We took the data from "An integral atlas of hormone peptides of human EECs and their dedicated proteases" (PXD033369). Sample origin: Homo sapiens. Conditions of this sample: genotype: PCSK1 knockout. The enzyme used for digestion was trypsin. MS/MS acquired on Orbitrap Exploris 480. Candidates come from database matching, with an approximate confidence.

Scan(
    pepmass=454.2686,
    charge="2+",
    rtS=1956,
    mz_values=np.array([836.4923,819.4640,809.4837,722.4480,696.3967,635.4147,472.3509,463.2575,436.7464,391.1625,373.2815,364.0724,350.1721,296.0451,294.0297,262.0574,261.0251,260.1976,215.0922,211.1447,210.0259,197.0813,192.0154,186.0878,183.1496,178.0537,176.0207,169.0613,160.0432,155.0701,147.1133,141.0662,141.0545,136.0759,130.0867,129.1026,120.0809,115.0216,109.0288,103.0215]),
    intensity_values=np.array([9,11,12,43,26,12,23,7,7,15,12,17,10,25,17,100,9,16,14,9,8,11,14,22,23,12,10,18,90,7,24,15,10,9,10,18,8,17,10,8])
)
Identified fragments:
y(1): 147.1133
y(2): 260.1976
y(5): 635.4147
y(6): 722.4480
y(7): 836.4923
b(2): 186.0878
y(1)-H2O: 129.1026
y(1)-NH3: 130.0867
y(7)-NH3: 819.4640
b(2)-NH3: 169.0613
int(SLYV): 463.2575
immonium Y: 136.0759
Best hit: ANSLYVIK (0.98)
Chemical formula: C42H70N10O12 | Precursor mass error: +5.7 ppm | Matched intensity: 27% | Bond coverage: 5 of 7 | Species: Homo sapiens | Observed mass: 906.523 Da | Stretches of unproven order: L4-V6